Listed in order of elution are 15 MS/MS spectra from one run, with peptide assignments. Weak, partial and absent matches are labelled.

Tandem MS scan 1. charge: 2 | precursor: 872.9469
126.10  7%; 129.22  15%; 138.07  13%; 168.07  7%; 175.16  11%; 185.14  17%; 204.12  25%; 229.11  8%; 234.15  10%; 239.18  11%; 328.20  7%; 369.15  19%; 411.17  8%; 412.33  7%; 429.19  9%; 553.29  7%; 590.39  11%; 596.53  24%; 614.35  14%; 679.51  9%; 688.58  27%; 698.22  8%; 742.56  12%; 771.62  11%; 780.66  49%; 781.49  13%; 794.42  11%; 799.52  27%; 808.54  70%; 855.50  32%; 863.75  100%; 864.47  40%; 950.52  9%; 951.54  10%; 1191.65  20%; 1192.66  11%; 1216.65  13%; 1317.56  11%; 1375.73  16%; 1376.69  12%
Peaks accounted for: no assignments
Ranked matches: no peptide assigned

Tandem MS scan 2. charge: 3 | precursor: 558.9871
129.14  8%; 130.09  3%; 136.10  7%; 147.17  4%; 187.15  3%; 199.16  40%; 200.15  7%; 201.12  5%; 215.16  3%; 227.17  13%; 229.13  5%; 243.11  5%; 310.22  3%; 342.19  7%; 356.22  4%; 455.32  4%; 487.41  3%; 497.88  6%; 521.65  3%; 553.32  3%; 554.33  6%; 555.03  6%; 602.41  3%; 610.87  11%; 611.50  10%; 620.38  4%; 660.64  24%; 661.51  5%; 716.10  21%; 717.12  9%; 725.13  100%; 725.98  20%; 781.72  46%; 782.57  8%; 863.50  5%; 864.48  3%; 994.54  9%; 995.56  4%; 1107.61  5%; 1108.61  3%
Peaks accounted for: no assignments
Ranked matches: not identified

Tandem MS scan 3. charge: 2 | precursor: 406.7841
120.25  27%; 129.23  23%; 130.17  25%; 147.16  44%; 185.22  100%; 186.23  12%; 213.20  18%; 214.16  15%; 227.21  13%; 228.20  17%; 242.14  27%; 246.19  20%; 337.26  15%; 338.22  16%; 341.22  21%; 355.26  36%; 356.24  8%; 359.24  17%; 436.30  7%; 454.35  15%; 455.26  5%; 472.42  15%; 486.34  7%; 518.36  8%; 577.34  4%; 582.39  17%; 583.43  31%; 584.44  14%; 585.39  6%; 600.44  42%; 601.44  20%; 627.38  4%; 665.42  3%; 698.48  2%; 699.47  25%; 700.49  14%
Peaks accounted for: {"y1-H2O+": 129.23, "y1-NH3+": 130.17, "y1+": 147.16, "a2+": 185.22, "b2+": 213.20, "y2-H2O+": 228.20, "y2+": 246.19, "b3+": 341.22, "y3+": 359.24, "b4-H2O+": 436.30, "b4+": 454.35, "y4+": 472.42, "y5-H2O+": 582.39, "y5-NH3+": 583.43, "y5-NH3+ M+1": 584.44, "y5+": 600.44, "y5+ M+1": 601.44, "y6+": 699.47, "y6+ M+1": 700.49}
Ranked matches:
1. LVQLLVK (prob. 95%)
Matched intensity: 70%
From protein: Junction plakoglobin (Jup, Q02257)
Protein's organism: Mus musculus
Order taken from the database: none

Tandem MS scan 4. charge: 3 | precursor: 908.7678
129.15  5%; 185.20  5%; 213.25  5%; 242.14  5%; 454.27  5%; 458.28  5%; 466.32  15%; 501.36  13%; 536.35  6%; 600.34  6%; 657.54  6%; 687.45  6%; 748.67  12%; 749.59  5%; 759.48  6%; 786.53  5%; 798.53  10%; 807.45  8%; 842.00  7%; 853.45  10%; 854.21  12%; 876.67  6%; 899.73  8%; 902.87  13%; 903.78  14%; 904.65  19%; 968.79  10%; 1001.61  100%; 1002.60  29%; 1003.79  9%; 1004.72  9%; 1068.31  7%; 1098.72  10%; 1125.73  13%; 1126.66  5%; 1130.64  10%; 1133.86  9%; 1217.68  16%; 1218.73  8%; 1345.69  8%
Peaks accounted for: no assignments
Ranked matches: not identified

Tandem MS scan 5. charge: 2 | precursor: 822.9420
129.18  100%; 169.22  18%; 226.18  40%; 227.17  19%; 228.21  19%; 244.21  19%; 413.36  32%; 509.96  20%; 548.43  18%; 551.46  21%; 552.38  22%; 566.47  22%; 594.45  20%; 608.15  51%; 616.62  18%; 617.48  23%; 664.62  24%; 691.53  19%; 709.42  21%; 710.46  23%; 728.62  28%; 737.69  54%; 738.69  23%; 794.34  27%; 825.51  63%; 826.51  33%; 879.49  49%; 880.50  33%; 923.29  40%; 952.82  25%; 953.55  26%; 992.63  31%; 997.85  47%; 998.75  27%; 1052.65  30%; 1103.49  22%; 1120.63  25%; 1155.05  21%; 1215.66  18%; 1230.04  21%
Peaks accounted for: no assignments
Ranked matches: not identified

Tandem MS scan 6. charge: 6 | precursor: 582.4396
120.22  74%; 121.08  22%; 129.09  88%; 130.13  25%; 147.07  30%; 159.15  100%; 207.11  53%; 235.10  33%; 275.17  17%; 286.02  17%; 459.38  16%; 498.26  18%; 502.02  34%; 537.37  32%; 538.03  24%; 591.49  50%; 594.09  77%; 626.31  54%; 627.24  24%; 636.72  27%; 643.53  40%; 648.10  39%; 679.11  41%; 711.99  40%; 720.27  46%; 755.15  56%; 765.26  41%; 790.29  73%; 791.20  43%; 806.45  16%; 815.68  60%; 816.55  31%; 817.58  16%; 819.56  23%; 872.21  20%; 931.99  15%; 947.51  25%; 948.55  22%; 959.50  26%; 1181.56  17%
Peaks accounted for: no assignments
Ranked matches: unassigned

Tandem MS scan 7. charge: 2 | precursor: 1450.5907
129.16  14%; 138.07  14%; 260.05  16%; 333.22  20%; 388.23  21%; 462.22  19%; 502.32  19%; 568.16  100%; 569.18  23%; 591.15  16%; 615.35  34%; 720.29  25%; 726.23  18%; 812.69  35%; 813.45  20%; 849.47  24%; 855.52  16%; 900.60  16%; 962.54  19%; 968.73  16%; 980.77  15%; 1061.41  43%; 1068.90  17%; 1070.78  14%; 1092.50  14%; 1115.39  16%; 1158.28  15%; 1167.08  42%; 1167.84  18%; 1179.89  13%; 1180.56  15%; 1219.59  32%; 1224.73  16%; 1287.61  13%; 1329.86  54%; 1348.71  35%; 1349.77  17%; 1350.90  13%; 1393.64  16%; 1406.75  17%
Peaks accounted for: no assignments
Ranked matches: unidentified

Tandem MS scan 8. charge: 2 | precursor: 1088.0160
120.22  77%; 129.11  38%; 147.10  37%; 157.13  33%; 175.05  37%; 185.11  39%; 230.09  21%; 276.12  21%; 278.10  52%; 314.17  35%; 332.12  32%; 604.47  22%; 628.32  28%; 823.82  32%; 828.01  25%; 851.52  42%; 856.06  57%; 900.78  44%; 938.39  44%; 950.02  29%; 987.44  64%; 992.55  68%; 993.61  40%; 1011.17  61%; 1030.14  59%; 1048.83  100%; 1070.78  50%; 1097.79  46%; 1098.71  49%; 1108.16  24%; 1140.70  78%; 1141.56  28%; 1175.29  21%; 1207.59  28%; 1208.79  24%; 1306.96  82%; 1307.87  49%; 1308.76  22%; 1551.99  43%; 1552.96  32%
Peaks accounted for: no assignments
Ranked matches: no reliable match

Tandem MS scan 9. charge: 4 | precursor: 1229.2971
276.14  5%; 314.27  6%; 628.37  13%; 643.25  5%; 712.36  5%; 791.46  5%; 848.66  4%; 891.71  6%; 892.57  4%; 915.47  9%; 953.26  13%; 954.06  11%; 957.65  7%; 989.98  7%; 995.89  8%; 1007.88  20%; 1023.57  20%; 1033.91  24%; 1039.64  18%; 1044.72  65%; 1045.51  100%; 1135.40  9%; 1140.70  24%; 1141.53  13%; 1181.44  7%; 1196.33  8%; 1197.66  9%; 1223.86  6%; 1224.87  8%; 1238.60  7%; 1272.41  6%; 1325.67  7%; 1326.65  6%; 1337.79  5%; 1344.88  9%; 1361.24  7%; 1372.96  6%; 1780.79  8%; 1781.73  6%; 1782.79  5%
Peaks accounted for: no assignments
Ranked matches: not identified

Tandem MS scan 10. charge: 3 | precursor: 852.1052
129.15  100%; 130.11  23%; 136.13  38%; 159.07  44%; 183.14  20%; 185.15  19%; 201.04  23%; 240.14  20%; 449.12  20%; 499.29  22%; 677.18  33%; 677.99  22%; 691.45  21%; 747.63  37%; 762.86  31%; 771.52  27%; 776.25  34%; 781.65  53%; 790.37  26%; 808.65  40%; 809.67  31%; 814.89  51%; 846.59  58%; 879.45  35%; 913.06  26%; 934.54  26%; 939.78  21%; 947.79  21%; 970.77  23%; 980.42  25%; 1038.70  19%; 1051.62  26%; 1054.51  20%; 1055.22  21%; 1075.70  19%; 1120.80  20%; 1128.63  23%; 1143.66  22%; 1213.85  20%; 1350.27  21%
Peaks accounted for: no assignments
Ranked matches: unknown

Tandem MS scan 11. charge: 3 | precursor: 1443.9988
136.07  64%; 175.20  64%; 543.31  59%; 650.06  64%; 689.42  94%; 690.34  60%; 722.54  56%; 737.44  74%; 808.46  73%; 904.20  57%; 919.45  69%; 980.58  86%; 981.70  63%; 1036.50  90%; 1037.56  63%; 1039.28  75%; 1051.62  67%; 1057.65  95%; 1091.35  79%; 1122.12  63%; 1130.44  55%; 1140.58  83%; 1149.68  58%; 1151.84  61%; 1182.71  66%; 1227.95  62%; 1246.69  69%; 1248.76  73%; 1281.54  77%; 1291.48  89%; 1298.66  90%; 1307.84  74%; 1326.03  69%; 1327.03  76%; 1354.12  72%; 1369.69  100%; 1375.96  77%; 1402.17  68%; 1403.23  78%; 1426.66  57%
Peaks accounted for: no assignments
Ranked matches: unidentified

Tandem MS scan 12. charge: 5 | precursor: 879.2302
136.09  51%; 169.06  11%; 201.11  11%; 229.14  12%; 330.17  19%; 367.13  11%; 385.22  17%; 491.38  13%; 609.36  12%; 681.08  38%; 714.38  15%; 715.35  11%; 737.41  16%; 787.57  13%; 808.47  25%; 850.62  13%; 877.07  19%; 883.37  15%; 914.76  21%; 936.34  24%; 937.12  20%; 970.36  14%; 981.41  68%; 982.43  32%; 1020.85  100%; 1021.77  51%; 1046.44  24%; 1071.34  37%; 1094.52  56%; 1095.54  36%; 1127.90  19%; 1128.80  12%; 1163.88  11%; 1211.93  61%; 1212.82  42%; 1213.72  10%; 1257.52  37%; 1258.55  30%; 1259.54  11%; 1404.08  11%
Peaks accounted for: {"Imm-Y": 136.09, "y3-NH3+": 330.17, "b8++": 491.38, "b5+": 609.36, "b6+": 737.41, "y7+": 787.57, "y22+++": 808.47, "y16++": 914.76, "y26+++": 936.34, "b8+": 981.41, "b8+ M+1": 982.43, "y18++": 1020.85, "y19++": 1071.34, "b9+": 1094.52, "b9+ M+1": 1095.54, "y20++": 1127.90, "y22++": 1211.93, "b10+": 1257.52, "b10+ M+1": 1258.55, "y26++": 1404.08}
Ranked matches:
1. RSDSYQEDIYPMTPGTEPALTPDEWLGGINRDPVLMSLK (prob. 90%)
Matched intensity: 65%
From protein: Coronin-2B (Coro2b, Q8BH44)
Protein's organism: Mus musculus
Order taken from the database: R1-Y5, E7-D8, P11-T13, P14-E17, P18-A19, P22-D23, E24-D32, P33-K39

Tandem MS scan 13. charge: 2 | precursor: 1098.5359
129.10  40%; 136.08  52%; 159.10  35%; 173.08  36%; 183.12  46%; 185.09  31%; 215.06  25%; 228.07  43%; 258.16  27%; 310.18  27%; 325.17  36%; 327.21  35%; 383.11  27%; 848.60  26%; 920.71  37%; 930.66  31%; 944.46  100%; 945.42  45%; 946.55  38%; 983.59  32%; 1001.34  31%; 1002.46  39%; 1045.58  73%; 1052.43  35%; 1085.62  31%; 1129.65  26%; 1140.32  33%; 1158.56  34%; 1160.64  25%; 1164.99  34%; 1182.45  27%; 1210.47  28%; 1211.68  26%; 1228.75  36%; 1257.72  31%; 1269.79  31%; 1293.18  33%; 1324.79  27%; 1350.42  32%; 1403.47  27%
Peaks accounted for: no assignments
Ranked matches: not identified

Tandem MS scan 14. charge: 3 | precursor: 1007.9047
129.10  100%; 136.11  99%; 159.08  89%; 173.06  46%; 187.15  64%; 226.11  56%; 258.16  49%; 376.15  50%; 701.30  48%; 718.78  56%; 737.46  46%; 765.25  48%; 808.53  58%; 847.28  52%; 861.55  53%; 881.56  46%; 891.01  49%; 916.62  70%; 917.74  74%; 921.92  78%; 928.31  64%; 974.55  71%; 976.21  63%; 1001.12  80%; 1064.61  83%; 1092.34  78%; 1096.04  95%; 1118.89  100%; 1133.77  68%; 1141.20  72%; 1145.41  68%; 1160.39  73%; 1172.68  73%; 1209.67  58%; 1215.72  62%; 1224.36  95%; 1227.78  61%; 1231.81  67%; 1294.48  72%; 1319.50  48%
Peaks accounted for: no assignments
Ranked matches: no reliable match

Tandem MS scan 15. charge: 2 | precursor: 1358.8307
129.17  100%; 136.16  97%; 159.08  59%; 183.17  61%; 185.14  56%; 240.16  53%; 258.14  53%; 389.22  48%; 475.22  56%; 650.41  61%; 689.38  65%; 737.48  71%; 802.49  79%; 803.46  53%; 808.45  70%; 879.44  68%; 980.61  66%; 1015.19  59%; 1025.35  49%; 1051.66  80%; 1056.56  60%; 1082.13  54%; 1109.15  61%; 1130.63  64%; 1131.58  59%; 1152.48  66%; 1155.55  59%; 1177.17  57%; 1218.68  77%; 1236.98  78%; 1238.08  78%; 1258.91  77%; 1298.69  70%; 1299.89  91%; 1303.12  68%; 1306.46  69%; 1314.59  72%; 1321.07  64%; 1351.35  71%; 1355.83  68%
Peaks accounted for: no assignments
Ranked matches: no confident match

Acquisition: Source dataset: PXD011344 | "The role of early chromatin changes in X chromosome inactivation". organism=Mus musculus. The sample: strain: TX1072 female embryonic stem cell line or derived clone; material: embryonic stem cell nuclear extract; extract: anti-FLAG immunoprecipitation, on-bead digest. Proteolysis: trypsin. The instrument in this experiment was Orbitrap Fusion; ions were fragmented by HCD. Fragment m/z values are accurate only to about 0.5.